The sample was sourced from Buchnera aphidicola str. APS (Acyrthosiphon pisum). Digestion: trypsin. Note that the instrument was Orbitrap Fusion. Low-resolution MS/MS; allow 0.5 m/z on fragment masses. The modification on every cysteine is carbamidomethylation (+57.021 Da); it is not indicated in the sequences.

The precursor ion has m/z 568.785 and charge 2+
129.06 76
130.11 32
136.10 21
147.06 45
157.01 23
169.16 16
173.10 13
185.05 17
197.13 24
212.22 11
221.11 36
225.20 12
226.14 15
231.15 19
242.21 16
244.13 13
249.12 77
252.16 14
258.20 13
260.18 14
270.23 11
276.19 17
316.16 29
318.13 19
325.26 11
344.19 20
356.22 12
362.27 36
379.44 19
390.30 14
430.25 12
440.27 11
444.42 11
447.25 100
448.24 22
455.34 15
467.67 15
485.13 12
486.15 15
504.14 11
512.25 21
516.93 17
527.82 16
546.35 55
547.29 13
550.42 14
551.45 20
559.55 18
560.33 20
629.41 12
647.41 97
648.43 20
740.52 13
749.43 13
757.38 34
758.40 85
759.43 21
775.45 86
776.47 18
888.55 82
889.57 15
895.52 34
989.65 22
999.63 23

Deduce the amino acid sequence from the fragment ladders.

The precursor at m/z 568.785 with charge 2+ has a neutral mass of 1135.555 Da.

Here is the y series, read from the C-terminus and starting from water plus a proton (19.018):
y1 147.06: +128.04 = K/Q
y2 276.19: +129.13 = E
y3 390.30: +114.11 = N
y4 447.25: +56.95 = G
y5 546.35: +99.10 = V
y6 647.41: +101.06 = T
y7 775.45: +128.04 = K/Q
y8 888.55: +113.10 = L/I
y9 989.65: +101.10 = T
Remaining mass between the last y ion and MH+: 146.91 = a gap consistent with F, or M(+15.99)

b series | from N-terminus | start H+ (1.007):
b2 249.12: +248.11 = a gap (could be F + T, or M(+15.99) + T, in either order)
b3 362.27: +113.15 = L/I

Sequence with mass gaps: [146.91 Da]TL(K/Q)TVGNE(K/Q). Read L as L or I.

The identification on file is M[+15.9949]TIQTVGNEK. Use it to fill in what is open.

146.91 Da is M[+15.9949], whose residues add up to 147.035.
Whole peptide: calculated 1135.554 Da, measured 1135.555.

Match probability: 0.99
Ion assignments: 147.06 (y1); 276.19 (y2); 390.30 (y3); 447.25 (y4); 546.35 (y5); 647.41 (y6); 775.45 (y7); 888.55 (y8); 989.65 (y9); 249.12 (b2); 362.27 (b3); 129.06 (y1-H2O); 258.20 (y2-H2O); 430.25 (y4-NH3); 629.41 (y6-H2O); 758.40 (y7-NH3); 231.15 (b2-H2O); 344.19 (b3-H2O); 221.11 (a2); 448.24 (y4 isotope); 547.29 (y5 isotope); 648.43 (y6 isotope); 759.43 (y7-NH3 isotope); 776.47 (y7 isotope); 889.57 (y8 isotope)